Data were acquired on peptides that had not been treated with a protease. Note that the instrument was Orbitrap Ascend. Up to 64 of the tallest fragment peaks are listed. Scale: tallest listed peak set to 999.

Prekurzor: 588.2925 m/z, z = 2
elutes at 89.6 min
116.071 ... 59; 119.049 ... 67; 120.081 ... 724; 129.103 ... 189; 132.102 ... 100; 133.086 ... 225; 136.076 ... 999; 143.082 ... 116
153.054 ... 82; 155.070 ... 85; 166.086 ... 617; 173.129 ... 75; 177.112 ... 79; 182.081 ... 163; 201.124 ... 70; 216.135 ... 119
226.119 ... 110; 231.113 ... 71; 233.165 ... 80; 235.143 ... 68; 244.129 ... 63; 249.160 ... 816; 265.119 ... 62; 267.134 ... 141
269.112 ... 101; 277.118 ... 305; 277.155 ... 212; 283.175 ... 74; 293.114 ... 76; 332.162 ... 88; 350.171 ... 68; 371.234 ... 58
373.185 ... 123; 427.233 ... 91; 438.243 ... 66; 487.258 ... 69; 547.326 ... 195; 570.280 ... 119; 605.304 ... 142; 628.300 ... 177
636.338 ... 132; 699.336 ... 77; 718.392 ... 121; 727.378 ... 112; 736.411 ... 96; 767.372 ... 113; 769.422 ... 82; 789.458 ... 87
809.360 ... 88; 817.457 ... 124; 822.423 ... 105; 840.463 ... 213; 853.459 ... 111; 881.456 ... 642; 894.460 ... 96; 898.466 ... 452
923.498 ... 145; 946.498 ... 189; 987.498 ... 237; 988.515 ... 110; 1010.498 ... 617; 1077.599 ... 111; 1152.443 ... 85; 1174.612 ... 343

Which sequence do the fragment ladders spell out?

Precursor at m/z 588.2925 and 2+, hence neutral mass 1174.570 Da.

y ions in order from the C-terminus, measured from water plus a proton (19.018):
y1 166.086: +147.068 = F
y(n) 727.378: +561.292 = a gap, left open
y(n) 840.463: +113.085 = L/I
y(n) 987.498: +147.035 = M(+15.99)
Last y ion to MH+: 188.08 = possibly G + M, or S + T (order not shown)

b fragments, read from the N-terminus, starting with one proton (1.007):
b(n) 605.304: +604.297 = a gap, left open
b(n) 718.392: +113.088 = L/I
b(n) 881.456: +163.064 = Y
b(n) 1010.498: +129.042 = E
Remaining mass between the last b ion and MH+ - H2O: 147.07 = F

The complement of y 727.378 lies 156.10 from b 605.304: R

Together the steps give <gap 188.08>M(+15.99)LRLYEF, with each open stretch written as its mass. Mass does not tell L from I, so L stands for either.

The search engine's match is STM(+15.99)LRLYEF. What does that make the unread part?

The gap of 188.08 is ST, calculated 188.080.
Calculated mass 1174.569 Da; observed 1174.570 Da.

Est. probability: 0.99
Matched peaks: [(120.081, "F immonium"), (136.076, "Y immonium"), (166.086, "y1"), (249.160, "int LY-CO"), (265.119, "int YE-CO"), (277.118, "y2-H2O"), (277.155, "int LY"), (293.114, "int YE"), (605.304, "b5"), (718.392, "b6"), (727.378, "y5"), (817.457, "b7-CH4SO"), (840.463, "y6"), (853.459, "a7"), (881.456, "b7"), (923.498, "y7-CH4SO"), (946.498, "b8-CH4SO"), (987.498, "y7"), (1010.498, "b8")]